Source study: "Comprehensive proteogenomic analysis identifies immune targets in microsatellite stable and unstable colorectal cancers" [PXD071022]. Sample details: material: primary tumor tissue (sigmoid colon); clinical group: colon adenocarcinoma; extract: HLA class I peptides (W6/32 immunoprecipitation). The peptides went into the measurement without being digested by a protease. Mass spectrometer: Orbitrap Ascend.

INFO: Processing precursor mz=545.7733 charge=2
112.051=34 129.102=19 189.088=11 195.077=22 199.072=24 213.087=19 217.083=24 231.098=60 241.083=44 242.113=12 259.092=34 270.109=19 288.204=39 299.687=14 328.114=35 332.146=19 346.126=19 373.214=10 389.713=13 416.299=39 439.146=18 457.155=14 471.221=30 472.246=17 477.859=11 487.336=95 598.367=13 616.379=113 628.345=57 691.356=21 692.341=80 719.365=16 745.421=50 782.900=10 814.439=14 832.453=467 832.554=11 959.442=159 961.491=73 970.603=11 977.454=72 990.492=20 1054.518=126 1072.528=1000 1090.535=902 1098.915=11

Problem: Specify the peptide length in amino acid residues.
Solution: The peptide has 9 residues.

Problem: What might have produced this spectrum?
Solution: EESEEAKRL - 0.99

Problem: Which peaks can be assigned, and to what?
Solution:
1090.535	precursor
832.453	y7
959.442	b8
616.379	y5
487.336	y4
961.491	y8
231.098	a2
745.421	y6
241.083	b2-18
416.299	y3
288.204	y2
328.114	b3-18
259.092	b2
471.221	b8-18^2
346.126	b3
472.246	y8-18^2
299.687	y5-18^2
457.155	b4-18
814.439	y7-18
598.367	y5-18
373.214	y6^2

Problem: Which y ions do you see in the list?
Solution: y2, y3, y4, y5, y6, y7 and y8.

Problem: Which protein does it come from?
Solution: Elongation factor 1-beta (EEF1B2, P24534), residues 110 to 118.

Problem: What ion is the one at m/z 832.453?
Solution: The peak at m/z 832.453 is the ion y7, which here means the last 7 residues (SEEAKRL), charge 1+.